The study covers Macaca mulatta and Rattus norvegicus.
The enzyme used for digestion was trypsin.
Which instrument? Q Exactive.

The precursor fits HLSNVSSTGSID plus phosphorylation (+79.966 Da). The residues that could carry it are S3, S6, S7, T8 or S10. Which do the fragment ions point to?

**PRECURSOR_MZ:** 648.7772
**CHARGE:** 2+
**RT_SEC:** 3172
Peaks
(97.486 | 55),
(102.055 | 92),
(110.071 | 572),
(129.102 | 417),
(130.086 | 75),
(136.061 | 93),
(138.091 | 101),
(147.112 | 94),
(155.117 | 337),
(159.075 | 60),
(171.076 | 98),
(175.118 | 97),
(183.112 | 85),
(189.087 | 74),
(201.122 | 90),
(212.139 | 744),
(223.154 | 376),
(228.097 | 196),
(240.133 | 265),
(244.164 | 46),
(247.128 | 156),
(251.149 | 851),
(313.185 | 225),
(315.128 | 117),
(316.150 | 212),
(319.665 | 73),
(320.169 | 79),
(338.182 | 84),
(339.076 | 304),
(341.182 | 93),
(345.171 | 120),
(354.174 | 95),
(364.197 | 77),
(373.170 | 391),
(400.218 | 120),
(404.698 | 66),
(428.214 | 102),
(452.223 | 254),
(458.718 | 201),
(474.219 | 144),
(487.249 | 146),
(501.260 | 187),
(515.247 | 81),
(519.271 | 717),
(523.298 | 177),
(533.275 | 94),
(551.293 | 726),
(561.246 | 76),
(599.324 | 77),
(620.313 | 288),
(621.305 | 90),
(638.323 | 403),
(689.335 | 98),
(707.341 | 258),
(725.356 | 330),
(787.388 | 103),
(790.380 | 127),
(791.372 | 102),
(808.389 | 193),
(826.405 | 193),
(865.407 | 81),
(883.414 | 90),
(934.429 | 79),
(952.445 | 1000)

Ion(s) b8+ at 826.405 and b9+ at 883.414: match for S10, no match for T8. Localization to S10 is in line with b7+ at 725.356, b8+ at 826.405 and b9+ at 883.414; localization to S7 is not. Agreement with b6+ at 638.323, b7+ at 725.356 and b8+ at 826.405 is found for S10 but not for S6. The modification is placed on S10, which gives HLSNVSSTGS(ph)ID.

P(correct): 0.99
Annotated peaks: 247.128 [y2+ +ID]; 251.149 [b2+ +HL]; 338.182 [b3+ +S]; 452.223 [b4+ +N]; 551.293 [b5+ +V]; 638.323 [b6+ +S]; 319.665 [b6++]; 725.356 [b7+ +S]; 826.405 [b8+ +T]; 883.414 [b9+ +G]; 316.150 [y3-H3PO4+]; 373.170 [y4-H3PO4+]; 474.219 [y5-H3PO4+]; 561.246 [y6-H3PO4+]; 320.169 [b3-H2O+]; 533.275 [b5-H2O+]; 620.313 [b6-H2O+]; 621.305 [b6-NH3+]; 707.341 [b7-H2O+]; 354.174 [b7-H2O++]; 808.389 [b8-H2O+]; 404.698 [b8-H2O++]; 865.407 [b9-H2O+]; 952.445 [b10-H3PO4+]; 223.154 [a2+]; 523.298 [a5+]; 159.075 [internal TG]; 171.076 [internal ST-H2O]; 183.112 [internal LS-H2O]; 189.087 [internal ST]; 201.122 [internal LS]; 110.071 [Imm-H]